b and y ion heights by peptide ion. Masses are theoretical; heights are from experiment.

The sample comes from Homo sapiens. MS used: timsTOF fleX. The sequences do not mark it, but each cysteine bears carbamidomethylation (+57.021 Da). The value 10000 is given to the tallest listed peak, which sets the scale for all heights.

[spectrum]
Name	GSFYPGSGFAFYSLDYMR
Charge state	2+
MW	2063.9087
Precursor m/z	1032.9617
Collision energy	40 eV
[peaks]
(455.193 7534) = b4
(552.245 8696) = b5
(609.267 7246) = b6
(696.299 3914) = b7
(753.320 5220) = b8
(971.426 10000) = b10
(1118.494 2898) = b11
(1165.535 1305) = y9
(1312.603 7246) = y10
(1369.625 5654) = y11

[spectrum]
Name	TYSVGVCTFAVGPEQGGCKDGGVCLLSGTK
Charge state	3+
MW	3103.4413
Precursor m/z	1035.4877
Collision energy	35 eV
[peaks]
(451.219 5864) = b4
(607.309 4807) = b6
(868.387 2115) = b8
(931.940 4424) = y18 2+
(960.451 5386) = y19 2+
(1009.985 5386) = y20 2+
(1057.469 10000) = b20 2+
(1185.561 4807) = b11
(1299.111 6636) = y25 2+
(1327.622 4326) = y26 2+

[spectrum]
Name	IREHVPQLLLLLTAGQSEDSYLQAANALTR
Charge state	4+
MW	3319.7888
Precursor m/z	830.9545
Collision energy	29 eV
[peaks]
(276.167 2705) = y2
(389.251 1545) = y3
(422.735 4121) = y8 2+
(460.288 4121) = y4
(479.277 2705) = y9 2+
(487.283 2146) = b8 2+
(543.825 3521) = b9 2+
(560.809 4077) = y10 2+
(574.331 6011) = y5
(600.367 5322) = b10 2+
(604.325 2917) = y11 2+
(635.362 3821) = b5
(645.368 10000) = y6
(656.909 4121) = b11 2+
(661.839 3176) = y12 2+
(713.451 9399) = b12 2+
(716.405 9741) = y7
(763.974 4163) = b13 2+
(769.876 4937) = y14 2+
(799.493 3521) = b14 2+
(828.004 3521) = b15 2+
(833.905 1716) = y15 2+
(844.464 6436) = y8
(860.474 1760) = b7
(862.416 6997) = y16 2+
(892.033 1716) = b16 2+
(897.935 3733) = y17 2+
(935.549 2576) = b17 2+
(948.458 1974) = y18 2+
(957.548 7510) = y9
(973.558 858) = b8
(1000.070 2189) = b18 2+
(1005.000 1803) = y19 2+
(1057.584 3005) = b19 2+
(1061.542 2361) = y20 2+
(1101.100 858) = b20 2+
(1118.084 901) = y21 2+
(1120.611 1503) = y10
(1174.626 1974) = y22 2+
(1182.632 5708) = b21 2+
(1199.726 2017) = b10
(1207.643 472) = y11
(1239.174 2489) = b22 2+
(1303.203 858) = b23 2+
(1322.670 944) = y12
(1338.721 2103) = b24 2+

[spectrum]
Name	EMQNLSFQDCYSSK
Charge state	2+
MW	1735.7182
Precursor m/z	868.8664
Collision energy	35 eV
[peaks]
(321.177 10000) = y3
(484.240 4639) = y4
(616.276 8452) = b5
(644.271 6802) = y5
(703.308 9277) = b6
(759.298 5566) = y6
(850.376 2268) = b7
(887.356 6392) = y7
(978.435 928) = b8
(1034.425 4124) = y8
(1121.457 7114) = y9
(1234.541 928) = y10
(1348.584 3506) = y11

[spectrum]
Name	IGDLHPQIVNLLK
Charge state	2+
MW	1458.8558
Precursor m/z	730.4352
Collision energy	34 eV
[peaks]
(260.197 1700) = y2
(373.281 1462) = y3
(487.324 2313) = y4
(536.283 6021) = b5
(586.392 919) = y5
(633.336 1531) = b6
(699.476 1462) = y6
(761.394 1497) = b7
(827.535 1599) = y7
(874.478 1497) = b8
(924.588 10000) = y8
(973.547 1632) = b9
(1061.647 1428) = y9
(1087.589 2075) = b10
(1174.731 1293) = y10
(1200.674 2142) = b11
(1313.758 1531) = b12

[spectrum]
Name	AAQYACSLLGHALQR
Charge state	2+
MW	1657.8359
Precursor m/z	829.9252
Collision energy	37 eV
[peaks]
(624.358 9199) = y5
(681.379 10000) = y6
(794.463 7002) = y7
(865.387 3799) = b8
(907.547 7798) = y8
(1154.610 7202) = y10
(1172.552 4199) = b11
(1225.647 8799) = y11

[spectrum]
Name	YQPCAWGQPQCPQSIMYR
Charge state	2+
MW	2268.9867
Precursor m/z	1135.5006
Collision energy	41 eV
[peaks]
(620.250 5195) = b5
(669.339 10000) = y5
(806.329 7012) = b6
(894.450 3247) = y7
(991.409 2338) = b8
(1054.481 5972) = y8
(1182.539 7144) = y9
(1279.592 5972) = y10

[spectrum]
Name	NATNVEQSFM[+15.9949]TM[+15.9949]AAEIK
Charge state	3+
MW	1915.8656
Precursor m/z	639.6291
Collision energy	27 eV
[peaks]
(287.135 4336) = b3
(389.239 4778) = y3
(401.178 5132) = b4
(460.277 5220) = y4
(463.720 5576) = y8 2+
(500.246 8232) = b5
(531.314 2654) = y5
(537.254 5132) = y9 2+
(580.770 6992) = y10 2+
(629.289 3098) = b6
(678.349 2744) = y6
(757.348 4868) = b7
(758.855 10000) = y13 2+
(779.397 6108) = y7
(815.876 5220) = y14 2+
(844.380 4690) = b8
(866.400 5400) = y15 2+
(901.919 7524) = y16 2+
(926.432 2654) = y8
(1073.501 1593) = y9